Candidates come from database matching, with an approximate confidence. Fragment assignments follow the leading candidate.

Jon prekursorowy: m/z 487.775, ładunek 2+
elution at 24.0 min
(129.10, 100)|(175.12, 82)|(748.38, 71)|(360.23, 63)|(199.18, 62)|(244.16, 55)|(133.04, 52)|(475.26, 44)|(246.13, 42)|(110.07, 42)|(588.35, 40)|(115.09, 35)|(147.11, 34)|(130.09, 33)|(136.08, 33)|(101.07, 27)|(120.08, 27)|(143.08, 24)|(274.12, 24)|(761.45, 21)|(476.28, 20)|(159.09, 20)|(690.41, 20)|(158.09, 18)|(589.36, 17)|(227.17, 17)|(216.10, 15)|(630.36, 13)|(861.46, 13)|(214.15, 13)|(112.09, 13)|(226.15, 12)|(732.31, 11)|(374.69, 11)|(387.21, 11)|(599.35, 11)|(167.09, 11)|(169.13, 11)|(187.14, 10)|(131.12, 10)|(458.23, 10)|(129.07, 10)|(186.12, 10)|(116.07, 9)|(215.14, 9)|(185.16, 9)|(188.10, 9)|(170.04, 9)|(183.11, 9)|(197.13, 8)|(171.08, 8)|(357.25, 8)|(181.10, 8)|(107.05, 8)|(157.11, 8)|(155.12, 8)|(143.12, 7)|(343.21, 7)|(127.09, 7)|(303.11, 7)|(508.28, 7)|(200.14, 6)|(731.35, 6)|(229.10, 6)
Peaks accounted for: y1 +R (175.12), y3 +GK (360.23), y4 +D (475.26), y5 +L (588.35), y6 +C(+57.02) (748.38), y6++ (374.69), y7 +L (861.46), b2 +LL (227.17), b3 +C(+57.02) (387.21), y1-H2O (157.11), y1-NH3 (158.09), y3-NH3 (343.21), y4-NH3 (458.23), y6-NH3 (731.35), a2 (199.18), imm. R-NH3 (112.09), imm. C(cam) (133.04)
Rank 1: LLC(+57.02)LDGKR - almost certain
Mods: carbamidomethylation on C3
Elemental formula: C41H75N13O12S
Explained intensity: 38%
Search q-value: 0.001
Protein match: Lactotransferrin (LTF, P02788)
Residues: 592-599
Protein's organism: Homo sapiens
Termini: one end was not made by the enzyme
Order not shown by the fragments: G6-K7

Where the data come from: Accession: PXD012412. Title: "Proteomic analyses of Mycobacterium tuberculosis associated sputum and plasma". Organisms in this study: Mycobacterium tuberculosis and Homo sapiens. Experimental condition: extract: FASP tryptic digest. The proteins underwent trypsin digestion. Instrument = Q Exactive; fragmentation = HCD.